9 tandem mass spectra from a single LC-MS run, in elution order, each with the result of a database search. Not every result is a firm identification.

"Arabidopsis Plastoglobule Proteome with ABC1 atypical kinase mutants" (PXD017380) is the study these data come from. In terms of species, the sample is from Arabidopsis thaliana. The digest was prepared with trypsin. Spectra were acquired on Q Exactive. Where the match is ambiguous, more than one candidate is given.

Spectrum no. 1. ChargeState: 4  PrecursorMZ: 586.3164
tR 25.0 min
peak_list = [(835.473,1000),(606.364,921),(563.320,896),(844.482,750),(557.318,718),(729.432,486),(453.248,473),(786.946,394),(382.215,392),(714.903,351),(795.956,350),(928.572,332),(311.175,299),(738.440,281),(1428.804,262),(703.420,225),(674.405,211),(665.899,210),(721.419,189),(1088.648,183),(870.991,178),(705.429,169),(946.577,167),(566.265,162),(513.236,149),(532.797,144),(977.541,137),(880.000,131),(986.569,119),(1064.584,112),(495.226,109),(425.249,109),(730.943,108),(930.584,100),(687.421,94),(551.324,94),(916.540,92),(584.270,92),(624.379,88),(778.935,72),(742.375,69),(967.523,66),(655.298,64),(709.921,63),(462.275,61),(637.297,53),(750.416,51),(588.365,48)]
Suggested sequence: DSPAAAAAPDGATATKPKPP(+15.99)PIGPK
Conf.: 10%
Other possibilities: DSPAAAAAPDGATATKPKPPP(+15.99)IGPK, probability 10%; DSPAAAAAPDGATATKPKPPPIGP(+15.99)K, probability 10%
Explained peaks for the first candidate:
624.379,y_6
721.419,y_7
946.577,y_9
588.365,y_11++
674.405,y_13++
709.921,y_14++
738.440,y_15++
795.956,y_16++
844.482,y_17++
563.320,y_17+++
880.000,y_18++
986.569,y_21++
513.236,b_6
584.270,b_7
655.298,b_8
665.899,y_13-NH3++
729.432,y_15-H2O++
786.946,y_16-H2O++
835.473,y_17-H2O++
870.991,y_18-H2O++
977.541,y_21-H2O++
495.226,b_6-H2O
566.265,b_7-H2O
637.297,b_8-H2O
311.175,int. PAAA
453.248,int. PAAAAA

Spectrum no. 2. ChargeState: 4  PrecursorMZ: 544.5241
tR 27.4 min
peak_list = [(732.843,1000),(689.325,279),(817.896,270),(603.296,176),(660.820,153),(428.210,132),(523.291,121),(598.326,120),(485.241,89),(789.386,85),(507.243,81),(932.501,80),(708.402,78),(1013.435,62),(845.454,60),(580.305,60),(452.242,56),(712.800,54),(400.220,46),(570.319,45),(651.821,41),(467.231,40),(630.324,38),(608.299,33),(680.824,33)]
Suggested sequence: AGAEVIGISGDDSASHK(+57.02)AFASK
Conf.: 55%
Other possibilities: AGAEVIGISGDDSASH(+57.02)KAFASK, probability 15%
Explained peaks for the first candidate:
452.242,y_4
523.291,y_5
708.402,y_6
845.454,y_7
932.501,y_8
603.296,y_11++
660.820,y_12++
689.325,y_13++
732.843,y_14++
789.386,y_15++
817.896,y_16++
428.210,b_5
598.326,b_7
580.305,b_7-H2O
400.220,a_5

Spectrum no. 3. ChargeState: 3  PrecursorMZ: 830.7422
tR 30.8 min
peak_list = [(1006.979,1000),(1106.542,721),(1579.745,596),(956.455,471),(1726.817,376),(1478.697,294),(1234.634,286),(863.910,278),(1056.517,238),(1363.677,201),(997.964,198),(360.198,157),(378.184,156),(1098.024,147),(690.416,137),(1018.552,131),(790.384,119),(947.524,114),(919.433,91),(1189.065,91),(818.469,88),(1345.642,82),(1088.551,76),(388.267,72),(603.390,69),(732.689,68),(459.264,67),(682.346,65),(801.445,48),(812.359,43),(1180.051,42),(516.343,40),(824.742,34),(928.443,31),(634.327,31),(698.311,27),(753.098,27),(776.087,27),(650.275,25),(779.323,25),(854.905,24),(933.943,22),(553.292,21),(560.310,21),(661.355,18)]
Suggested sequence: LYTVTGQFTDEESAEQSSKIQK as its M+1 isotope
Conf.: 99%
Explained peaks:
516.343,y_4
603.390,y_5
690.416,y_6
818.469,y_7
947.524,y_8
1018.552,y_9
553.292,y_10++
1234.634,y_11
1363.677,y_12
682.346,y_12++
1478.697,y_13
1579.745,y_14
790.384,y_14++
1726.817,y_15
863.910,y_15++
956.455,y_17++
1006.979,y_18++
1056.517,y_19++
801.445,y_7-NH3
1088.551,y_10-NH3
1345.642,y_12-H2O
854.905,y_15-H2O++
919.433,y_16-NH3++
997.964,y_18-H2O++
1098.024,y_20-H2O++
1180.051,y_21-NH3++
360.198,b_3-H2O
459.264,b_4-H2O
560.310,b_5-H2O
824.742,prec-NH3+++

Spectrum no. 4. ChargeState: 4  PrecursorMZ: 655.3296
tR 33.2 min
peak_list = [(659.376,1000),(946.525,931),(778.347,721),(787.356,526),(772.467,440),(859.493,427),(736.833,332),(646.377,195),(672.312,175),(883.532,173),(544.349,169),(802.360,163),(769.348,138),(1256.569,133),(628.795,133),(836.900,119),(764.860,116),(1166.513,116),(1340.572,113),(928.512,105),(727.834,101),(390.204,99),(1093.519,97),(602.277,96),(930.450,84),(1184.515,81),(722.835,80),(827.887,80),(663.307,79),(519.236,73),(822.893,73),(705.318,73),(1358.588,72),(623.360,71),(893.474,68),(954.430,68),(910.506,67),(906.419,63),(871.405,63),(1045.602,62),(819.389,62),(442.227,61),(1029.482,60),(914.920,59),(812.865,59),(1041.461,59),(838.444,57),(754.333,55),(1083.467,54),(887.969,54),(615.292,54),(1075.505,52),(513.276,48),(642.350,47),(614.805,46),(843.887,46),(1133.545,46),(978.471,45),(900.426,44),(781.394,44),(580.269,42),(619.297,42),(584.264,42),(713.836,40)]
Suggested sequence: SKSSPDAEKYYSETVSSLN(+0.98)NVLAK
Conf.: 95%
Explained peaks:
544.349,y_5
659.376,y_6
772.467,y_7
859.493,y_8
946.525,y_9
1045.602,y_10
390.204,b_4
602.277,b_6
802.360,b_8
930.450,b_9
1093.519,b_10
1256.569,b_11
628.795,b_11++
672.312,b_12++
736.833,b_13++
787.356,b_14++
836.900,b_15++
642.350,y_6-NH3
928.512,y_9-H2O
584.264,b_6-H2O
1075.505,b_10-H2O
663.307,b_12-H2O++
727.834,b_13-H2O++
778.347,b_14-H2O++
827.887,b_15-H2O++
871.405,b_16-H2O++
914.920,b_17-H2O++
1029.482,b_19-NH3++

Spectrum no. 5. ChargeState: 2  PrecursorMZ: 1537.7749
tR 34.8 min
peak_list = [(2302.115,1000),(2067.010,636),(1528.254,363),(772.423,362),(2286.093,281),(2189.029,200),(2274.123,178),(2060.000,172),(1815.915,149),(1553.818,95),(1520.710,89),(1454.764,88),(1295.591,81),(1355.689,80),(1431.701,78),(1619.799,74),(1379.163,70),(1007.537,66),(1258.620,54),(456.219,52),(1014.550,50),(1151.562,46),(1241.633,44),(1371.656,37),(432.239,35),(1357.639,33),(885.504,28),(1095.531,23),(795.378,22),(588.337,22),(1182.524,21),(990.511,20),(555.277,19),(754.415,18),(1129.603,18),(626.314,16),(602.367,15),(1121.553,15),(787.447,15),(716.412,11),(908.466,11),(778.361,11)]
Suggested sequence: IVFKNNAGYPHNVVFDEDEIPSGVDVAK as its M+1 isotope
Conf.: 99%
Explained peaks:
432.239,y_4
588.337,y_6
772.423,y_8
885.504,y_9
1014.550,y_10
1258.620,y_12
1520.710,y_14
1619.799,y_15
2067.010,y_19
1357.639,y_25++
602.367,b_5
716.412,b_6
787.447,b_7
1007.537,b_9
1241.633,b_11
1355.689,b_12
1454.764,b_13
1553.818,b_14
1815.915,b_16
908.466,b_16++
2060.000,b_18
2189.029,b_19
2302.115,b_20
1151.562,b_20++
1379.163,b_25++
754.415,y_8-H2O
990.511,b_9-NH3
2274.123,a_20
1528.254,prec-H2O++
555.277,int. PSGVDV

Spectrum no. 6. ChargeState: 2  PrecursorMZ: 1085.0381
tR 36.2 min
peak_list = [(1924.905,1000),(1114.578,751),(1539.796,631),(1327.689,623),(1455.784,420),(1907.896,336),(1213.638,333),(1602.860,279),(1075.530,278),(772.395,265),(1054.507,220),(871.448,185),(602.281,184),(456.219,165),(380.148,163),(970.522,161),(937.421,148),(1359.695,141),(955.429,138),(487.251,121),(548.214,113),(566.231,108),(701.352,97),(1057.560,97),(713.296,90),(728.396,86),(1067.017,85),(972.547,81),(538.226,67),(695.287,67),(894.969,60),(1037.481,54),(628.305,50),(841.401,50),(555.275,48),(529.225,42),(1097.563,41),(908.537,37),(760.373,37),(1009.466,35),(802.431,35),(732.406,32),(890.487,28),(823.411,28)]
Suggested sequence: ESYWFKNVGSVVAVDQDPK as its M+1 isotope
Conf.: 99%
Explained peaks:
487.251,y_4
602.281,y_5
701.352,y_6
772.395,y_7
871.448,y_8
970.522,y_9
1057.560,y_10
1114.578,y_11
1213.638,y_12
1327.689,y_13
1455.784,y_14
728.396,y_14++
1602.860,y_15
894.969,y_16++
380.148,b_3
566.231,b_4
713.296,b_5
841.401,b_6
955.429,b_7
1054.507,b_8
1924.905,b_17
1097.563,y_11-NH3
548.214,b_4-H2O
695.287,b_5-H2O
937.421,b_7-H2O
1037.481,b_8-NH3
1907.896,b_17-NH3
1075.530,prec-H2O++

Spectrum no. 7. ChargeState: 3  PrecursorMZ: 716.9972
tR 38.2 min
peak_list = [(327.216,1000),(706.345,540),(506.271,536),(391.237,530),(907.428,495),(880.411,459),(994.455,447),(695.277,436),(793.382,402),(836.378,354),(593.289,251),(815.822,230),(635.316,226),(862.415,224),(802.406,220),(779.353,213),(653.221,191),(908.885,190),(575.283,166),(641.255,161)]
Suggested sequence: VLNLEEGGAFTNSSAEDMLK with an aluminium ion in place of three protons (+23.958 Da); the site is not settled
Conf.: 90%
Explained peaks:
391.237,y_3
506.271,y_4
635.316,y_5
706.345,y_6
793.382,y_7
880.411,y_8
994.455,y_9
593.289,b_5
779.353,b_7
836.378,b_8
575.283,b_5-H2O

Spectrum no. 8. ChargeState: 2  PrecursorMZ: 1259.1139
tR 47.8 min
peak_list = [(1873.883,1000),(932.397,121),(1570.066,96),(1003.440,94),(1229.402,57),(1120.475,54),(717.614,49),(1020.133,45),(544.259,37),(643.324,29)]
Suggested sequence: VLESDVPVLVEFWAPWC(+57.02)GPC(+57.02)R as its M+1 isotope
Conf.: 60%
Explained peaks:
932.397,y_7
1003.440,y_8
1873.883,y_15
544.259,b_5
643.324,b_6

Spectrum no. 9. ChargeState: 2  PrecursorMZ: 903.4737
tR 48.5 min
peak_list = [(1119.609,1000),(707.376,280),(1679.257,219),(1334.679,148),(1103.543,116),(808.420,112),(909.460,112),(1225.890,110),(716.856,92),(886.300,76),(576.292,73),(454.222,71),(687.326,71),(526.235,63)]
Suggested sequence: PSLSSSQPLTTPFTQSK
Conf.: 90%
Explained peaks:
707.376,y_6
808.420,y_7
909.460,y_8
1119.609,y_10
1334.679,y_12
687.326,b_7
454.222,b_5-H2O